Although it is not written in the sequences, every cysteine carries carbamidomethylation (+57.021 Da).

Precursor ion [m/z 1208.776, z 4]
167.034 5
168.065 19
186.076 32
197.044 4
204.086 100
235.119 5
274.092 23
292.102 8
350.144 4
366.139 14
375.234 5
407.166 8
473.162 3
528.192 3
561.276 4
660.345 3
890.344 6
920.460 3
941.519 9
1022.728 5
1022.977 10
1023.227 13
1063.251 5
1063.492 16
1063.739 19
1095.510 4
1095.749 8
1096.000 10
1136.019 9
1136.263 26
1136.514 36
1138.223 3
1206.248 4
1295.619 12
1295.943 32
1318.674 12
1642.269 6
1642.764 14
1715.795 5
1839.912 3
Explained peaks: no ion series assigned
Likeliest peptide: unassigned
Neutral mass: 4831.075 Da

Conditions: Proteolytic enzyme: trypsin. Fragmentation was carried out by HCD.